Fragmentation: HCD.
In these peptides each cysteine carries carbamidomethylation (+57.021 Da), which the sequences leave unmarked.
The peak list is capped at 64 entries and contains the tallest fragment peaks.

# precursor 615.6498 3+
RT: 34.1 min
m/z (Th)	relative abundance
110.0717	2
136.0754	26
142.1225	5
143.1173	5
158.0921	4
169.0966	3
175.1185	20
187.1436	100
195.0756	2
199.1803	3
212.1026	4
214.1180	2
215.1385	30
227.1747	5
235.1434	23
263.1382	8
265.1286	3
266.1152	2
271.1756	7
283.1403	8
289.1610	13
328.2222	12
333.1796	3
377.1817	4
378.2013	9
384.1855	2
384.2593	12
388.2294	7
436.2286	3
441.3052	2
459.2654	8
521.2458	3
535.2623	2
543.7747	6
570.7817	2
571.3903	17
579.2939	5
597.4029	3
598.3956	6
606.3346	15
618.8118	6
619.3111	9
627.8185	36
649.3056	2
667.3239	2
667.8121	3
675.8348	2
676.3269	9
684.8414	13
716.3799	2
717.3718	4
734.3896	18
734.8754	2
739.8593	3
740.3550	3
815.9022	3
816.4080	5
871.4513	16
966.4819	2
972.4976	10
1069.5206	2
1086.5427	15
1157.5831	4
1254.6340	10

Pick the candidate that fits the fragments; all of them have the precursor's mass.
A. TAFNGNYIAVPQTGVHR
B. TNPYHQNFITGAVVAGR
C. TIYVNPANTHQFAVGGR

(C)
Count the b and y ions that match: 1 for A, 1 for B and 19 for C.

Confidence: confident
Ions assigned:
m/z 175.1185: y1
m/z 289.1610: y3
m/z 388.2294: y4
m/z 459.2654: y5
m/z 606.3346: y6
m/z 734.3896: y7
m/z 871.4513: y8
m/z 436.2286: y8 2+
m/z 972.4976: y9
m/z 1086.5427: y10
m/z 543.7747: y10 2+
m/z 1157.5831: y11
m/z 579.2939: y11 2+
m/z 1254.6340: y12
m/z 627.8185: y12 2+
m/z 684.8414: y13 2+
m/z 815.9022: y15 2+
m/z 215.1385: b2
m/z 378.2013: b3
m/z 158.0921: y1-NH3
m/z 717.3718: y7-NH3
m/z 1069.5206: y10-NH3
m/z 535.2623: y10-NH3 2+
m/z 570.7817: y11-NH3 2+
m/z 618.8118: y12-H2O 2+
m/z 619.3111: y12-NH3 2+
m/z 675.8348: y13-H2O 2+
m/z 676.3269: y13-NH3 2+
m/z 187.1436: a2
m/z 169.0966: int. PA
m/z 212.1026: int. NP
m/z 214.1180: int. VN
m/z 235.1434: int. YV-CO
m/z 263.1382: int. YV
m/z 283.1403: int. NPA
m/z 377.1817: int. YVN
m/z 384.1855: int. PANT
m/z 521.2458: int. PANTH
m/z 649.3056: int. PANTHQ
m/z 110.0717: imm H
m/z 136.0754: imm Y
m/z 816.4080: y15 2+ M+1